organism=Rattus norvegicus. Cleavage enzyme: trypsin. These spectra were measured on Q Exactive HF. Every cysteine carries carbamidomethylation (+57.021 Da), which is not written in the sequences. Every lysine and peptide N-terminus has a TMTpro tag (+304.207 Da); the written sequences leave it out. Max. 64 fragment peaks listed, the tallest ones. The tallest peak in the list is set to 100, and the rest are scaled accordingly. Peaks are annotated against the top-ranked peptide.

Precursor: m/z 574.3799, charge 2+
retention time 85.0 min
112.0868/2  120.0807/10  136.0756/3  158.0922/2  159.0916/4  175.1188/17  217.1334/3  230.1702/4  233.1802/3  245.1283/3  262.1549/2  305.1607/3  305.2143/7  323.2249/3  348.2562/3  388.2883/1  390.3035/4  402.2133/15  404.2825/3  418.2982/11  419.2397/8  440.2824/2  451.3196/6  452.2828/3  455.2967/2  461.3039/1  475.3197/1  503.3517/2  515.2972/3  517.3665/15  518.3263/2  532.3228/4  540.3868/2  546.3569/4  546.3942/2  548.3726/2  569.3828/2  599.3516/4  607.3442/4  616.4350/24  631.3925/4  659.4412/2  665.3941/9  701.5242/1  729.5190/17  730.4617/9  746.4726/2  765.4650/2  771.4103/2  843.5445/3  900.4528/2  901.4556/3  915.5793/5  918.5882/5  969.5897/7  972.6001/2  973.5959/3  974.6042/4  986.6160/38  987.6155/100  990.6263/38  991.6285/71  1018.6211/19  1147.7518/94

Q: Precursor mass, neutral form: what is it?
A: Take the m/z, subtract 1.00728, multiply what remains by 2, and you get 1146.745 Da.

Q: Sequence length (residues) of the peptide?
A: Its length is 7 residues.

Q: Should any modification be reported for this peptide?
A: No modifications to list.

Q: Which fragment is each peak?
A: 112.09 -> Imm-R-17; 120.08 -> Imm-F; 158.09 -> y(1)-17; 175.12 -> y(1); 305.16 -> y(2)-17; 305.21 -> whole tag; 390.30 -> a(1); 402.21 -> y(3)-17; 418.30 -> b(1); 419.24 -> y(3); 515.30 -> y(4)-17; 517.37 -> b(2); 532.32 -> y(4); 616.44 -> b(3); 631.39 -> y(5); 701.52 -> a(4); 729.52 -> b(4); 730.46 -> y(6); 1147.75 -> prec

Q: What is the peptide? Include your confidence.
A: LVVLPFR
Match probability: 0.98